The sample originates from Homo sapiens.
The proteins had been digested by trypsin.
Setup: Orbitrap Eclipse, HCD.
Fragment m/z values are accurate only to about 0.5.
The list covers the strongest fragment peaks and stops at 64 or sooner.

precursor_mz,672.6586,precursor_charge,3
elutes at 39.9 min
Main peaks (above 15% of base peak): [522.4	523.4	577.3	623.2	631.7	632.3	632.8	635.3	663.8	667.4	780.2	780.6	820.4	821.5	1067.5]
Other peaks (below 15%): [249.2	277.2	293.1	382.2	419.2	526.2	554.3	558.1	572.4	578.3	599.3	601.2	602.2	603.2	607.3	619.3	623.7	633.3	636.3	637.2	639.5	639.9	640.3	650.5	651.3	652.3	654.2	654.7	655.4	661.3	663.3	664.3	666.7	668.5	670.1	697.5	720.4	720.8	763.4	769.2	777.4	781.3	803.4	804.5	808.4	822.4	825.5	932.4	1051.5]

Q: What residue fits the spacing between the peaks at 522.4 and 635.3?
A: Spacing 112.9 -> leucine or isoleucine (L/I), residue mass 113.1.

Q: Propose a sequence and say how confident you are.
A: DRLHLQGQTM[Oxidation]QDPFGEK - very strong, 99%

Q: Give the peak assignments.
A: 577.3 -> y5 | 522.4 -> b4 | 635.3 -> b5 +L | 763.4 -> b6 +Q | 720.4 -> b12++ | 803.4 -> b7-NH3 or y7-NH3 | 820.4 -> y7 or b7 | 666.7 -> p-H2O+++ | 578.3 -> y5 M+1

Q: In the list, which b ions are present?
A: b4, b5, b6 and b12.

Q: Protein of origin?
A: Ubiquitin-conjugating enzyme E2 Z (UBE2Z, Q9H832), residues 288 to 304.

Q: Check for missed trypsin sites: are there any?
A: 1 skipped, after R2.